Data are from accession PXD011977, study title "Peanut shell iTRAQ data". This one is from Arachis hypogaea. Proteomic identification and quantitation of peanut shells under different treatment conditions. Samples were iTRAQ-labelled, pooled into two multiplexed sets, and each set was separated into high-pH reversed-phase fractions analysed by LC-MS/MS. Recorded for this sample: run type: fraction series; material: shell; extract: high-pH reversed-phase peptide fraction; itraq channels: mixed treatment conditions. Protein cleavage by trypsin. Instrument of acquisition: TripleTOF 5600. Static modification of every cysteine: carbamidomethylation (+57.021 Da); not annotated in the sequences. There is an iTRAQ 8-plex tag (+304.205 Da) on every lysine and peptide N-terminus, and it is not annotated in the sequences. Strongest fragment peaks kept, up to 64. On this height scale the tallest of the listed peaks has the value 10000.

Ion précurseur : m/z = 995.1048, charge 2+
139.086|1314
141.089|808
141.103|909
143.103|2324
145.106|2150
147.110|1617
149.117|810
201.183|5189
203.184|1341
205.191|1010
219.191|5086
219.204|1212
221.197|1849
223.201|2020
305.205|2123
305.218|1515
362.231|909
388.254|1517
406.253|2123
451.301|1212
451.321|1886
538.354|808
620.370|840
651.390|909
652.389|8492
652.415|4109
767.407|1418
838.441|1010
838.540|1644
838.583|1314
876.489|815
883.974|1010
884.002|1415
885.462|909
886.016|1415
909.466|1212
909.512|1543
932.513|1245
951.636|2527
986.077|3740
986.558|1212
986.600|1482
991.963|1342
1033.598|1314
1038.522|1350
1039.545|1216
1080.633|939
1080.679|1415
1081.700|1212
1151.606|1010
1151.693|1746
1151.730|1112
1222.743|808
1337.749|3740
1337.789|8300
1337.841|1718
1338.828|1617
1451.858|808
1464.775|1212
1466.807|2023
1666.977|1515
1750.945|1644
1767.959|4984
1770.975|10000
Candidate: TKLEAADGGSK
Estimated confidence: 99%
Mods: only the fixed ones
Calculated monoisotopic mass: 1988.1670 Da
Precursor error: +14.1 ppm
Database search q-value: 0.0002
Measured neutral mass: 1988.195 Da
Annotated peaks:
m/z 652.389: y4
m/z 1337.789: b7
m/z 986.077: parent-H2O^2+
m/z 951.636: b3
m/z 406.253: b1
m/z 451.321: y1
m/z 838.540: b2
m/z 909.512: y7
m/z 767.407: y5
m/z 1080.679: b4
m/z 1038.522: y8
m/z 986.558: parent-NH3^2+
m/z 1151.730: b5
m/z 838.441: y6
m/z 1151.606: y9
m/z 538.354: y2
m/z 1222.743: b6
m/z 1451.858: b9